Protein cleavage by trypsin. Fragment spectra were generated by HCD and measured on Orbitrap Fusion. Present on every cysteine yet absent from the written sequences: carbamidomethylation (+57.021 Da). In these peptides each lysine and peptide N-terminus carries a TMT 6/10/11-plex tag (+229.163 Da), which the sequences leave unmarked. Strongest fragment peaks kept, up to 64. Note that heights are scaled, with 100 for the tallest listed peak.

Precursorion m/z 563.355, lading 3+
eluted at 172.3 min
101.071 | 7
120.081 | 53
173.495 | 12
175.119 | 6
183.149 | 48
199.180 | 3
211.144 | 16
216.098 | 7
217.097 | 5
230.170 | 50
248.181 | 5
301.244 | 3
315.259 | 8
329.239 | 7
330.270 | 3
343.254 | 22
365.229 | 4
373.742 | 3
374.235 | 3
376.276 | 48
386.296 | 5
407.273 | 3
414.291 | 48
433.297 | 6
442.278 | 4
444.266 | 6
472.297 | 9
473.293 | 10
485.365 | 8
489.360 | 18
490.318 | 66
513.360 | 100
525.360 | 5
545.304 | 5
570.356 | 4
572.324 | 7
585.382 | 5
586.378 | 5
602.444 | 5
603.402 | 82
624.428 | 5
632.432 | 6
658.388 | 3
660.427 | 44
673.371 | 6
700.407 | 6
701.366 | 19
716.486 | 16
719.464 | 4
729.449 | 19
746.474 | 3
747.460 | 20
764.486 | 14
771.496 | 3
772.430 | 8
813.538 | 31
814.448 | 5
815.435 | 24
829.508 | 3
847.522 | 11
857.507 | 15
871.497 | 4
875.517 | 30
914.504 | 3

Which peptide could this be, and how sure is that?
LAVFSQPIINK - very high, 99%

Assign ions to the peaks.
101.07 Q immonium
120.08 F immonium
183.15 internal PI-CO
211.14 internal PI
216.10 internal SQ
230.17 tag ion
315.26 a(1)
343.25 b(1)
376.28 y(1)
386.30 a(2)
407.27 y(5)²⁺
414.29 b(2)
473.29 y(2)-NH3
485.37 a(3)
490.32 y(2)
513.36 b(3)
586.38 y(3)-NH3
603.40 y(3)
632.43 a(4)
660.43 b(4)
716.49 y(4)
719.46 a(5)
729.45 b(5)-H2O
747.46 b(5)
813.54 y(5)
847.52 a(6)
857.51 b(6)-H2O
875.52 b(6)
Likely also present: VDQEIVNIIQER, charge 3, m/z 562.32; its peaks: y(1) 175.12, b(2) 444.27, y(4) 545.30, b(3) 572.32, y(5) 658.39, b(4) 701.37, y(6) 772.43, b(5) 814.45, y(7) 871.50